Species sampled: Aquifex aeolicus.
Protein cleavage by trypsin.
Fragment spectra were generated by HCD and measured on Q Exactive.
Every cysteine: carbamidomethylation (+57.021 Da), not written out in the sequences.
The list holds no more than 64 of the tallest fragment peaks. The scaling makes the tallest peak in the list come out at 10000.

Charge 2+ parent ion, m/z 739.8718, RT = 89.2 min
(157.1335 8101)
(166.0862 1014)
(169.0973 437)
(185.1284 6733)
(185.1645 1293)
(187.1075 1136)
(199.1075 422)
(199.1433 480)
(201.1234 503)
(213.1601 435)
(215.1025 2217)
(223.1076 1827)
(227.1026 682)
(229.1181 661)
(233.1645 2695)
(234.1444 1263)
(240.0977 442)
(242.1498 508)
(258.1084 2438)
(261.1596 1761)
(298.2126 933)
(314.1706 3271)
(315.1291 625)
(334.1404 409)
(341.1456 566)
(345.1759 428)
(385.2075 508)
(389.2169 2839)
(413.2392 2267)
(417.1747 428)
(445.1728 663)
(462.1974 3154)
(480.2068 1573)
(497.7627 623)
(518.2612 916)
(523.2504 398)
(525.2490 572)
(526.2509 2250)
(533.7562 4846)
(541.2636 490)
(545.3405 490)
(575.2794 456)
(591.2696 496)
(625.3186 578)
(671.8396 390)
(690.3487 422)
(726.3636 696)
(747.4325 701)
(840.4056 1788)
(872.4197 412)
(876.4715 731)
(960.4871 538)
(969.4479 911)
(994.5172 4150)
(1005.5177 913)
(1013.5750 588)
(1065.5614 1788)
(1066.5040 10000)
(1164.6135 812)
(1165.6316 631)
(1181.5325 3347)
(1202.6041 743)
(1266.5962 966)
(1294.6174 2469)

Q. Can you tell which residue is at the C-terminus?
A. Lysine, K.

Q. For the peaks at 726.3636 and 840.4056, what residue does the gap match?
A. A gap of 114.0420 fits asparagine (N), residue mass 114.0429.

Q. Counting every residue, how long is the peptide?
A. The peptide is 13 residues long.

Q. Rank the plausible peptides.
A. AILDPENTVYESK - confident, 99%

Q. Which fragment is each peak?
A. 1066.50 is y(9) | 157.13 is a(2) | 185.13 is b(2) | 533.76 is y(9)^2+ | 1181.53 is y(10) | 1294.62 is y(11) | 413.24 is b(4) | 526.25 is y(4) | 840.41 is y(7) | 234.14 is y(2) | 298.21 is b(3) | 969.45 is y(8) | 726.36 is y(6) | 227.10 is int(PE) | 229.12 is int(LD) | 625.32 is y(5) | 341.15 is int(PEN) | 201.12 is int(TV) | 591.27 is y(10)^2+ | 541.26 is int(PENTV) | 345.18 is y(3)-H2O | 199.11 is int(PE-CO)

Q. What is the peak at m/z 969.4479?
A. m/z: 969.4479 | Ion: y(8) | Description: the last 8 residues (ENTVYESK), charge 1+

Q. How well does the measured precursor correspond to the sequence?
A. The deviation from the calculated m/z of 739.8723 is -0.7 ppm.